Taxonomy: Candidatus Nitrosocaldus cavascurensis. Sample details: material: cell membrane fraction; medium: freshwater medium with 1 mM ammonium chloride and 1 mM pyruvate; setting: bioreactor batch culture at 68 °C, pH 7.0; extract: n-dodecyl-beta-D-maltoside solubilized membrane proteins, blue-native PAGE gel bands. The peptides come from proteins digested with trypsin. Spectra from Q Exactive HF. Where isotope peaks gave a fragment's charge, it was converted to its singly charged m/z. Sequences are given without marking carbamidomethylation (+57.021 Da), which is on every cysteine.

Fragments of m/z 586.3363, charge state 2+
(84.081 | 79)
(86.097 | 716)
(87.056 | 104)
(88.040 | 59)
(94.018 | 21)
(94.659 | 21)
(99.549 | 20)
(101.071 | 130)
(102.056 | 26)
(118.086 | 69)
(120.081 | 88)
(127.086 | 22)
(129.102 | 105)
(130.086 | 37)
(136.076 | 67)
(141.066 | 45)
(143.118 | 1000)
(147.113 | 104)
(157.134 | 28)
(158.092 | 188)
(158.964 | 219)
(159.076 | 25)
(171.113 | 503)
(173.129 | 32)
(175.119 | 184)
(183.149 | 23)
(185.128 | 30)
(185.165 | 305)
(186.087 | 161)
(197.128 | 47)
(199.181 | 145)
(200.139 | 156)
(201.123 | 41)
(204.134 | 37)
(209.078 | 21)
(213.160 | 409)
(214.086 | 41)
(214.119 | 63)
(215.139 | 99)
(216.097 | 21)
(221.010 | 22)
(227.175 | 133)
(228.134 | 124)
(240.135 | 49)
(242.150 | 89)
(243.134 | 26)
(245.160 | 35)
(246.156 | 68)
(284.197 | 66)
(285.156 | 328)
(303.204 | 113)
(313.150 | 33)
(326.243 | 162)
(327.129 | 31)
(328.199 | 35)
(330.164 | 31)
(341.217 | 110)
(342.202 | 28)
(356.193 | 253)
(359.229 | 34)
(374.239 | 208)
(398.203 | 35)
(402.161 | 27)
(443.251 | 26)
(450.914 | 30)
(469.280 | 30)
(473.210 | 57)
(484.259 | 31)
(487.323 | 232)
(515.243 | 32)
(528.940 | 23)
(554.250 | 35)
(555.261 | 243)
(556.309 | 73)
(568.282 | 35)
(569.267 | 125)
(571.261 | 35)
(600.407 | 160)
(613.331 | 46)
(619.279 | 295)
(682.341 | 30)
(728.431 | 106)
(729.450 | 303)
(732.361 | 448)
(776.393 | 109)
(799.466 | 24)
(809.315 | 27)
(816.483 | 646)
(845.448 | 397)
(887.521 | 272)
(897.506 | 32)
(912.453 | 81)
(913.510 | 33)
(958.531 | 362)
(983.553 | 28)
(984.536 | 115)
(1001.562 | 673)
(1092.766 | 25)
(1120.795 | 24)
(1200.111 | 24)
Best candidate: AVNASEILAGVK (prob. 99%)
Modified residues: none
Calculated monoisotopic mass: 1170.6608 Da
Intensity explained: 58%
Taxon: Candidatus Nitrosocaldus
Neutral mass: 1170.658 Da
Annotated peaks: immonium K-NH3 84.081, immonium L/I 86.097, immonium N 87.056, immonium E 102.056, y1-H2O 129.102, y1-NH3 130.086, internal-AS-H2O 141.066, a2 143.118, y1 147.113, internal-LA-CO 157.134, internal-NA-CO 158.092, internal-AS 159.076, b2 171.113, internal-LA 185.128, internal-NA 186.087, internal-IL-CO 199.181, internal-VN 214.119, internal-EI-CO 215.139, internal-IL 227.175, internal-AGV 228.134, internal-LAG 242.150, internal-EI 243.134, b3 285.156, y3 303.204, a4 328.199, internal-SEI 330.164, internal-LAGV 341.217, b4 356.193, y4 374.239, internal-NASE 402.161, internal-SEIL 443.251, y5 487.323, y6 600.407, y7 729.450, y8 816.483, y9 887.521, y10-H2O 983.553, y10-NH3 984.536, y10 1001.562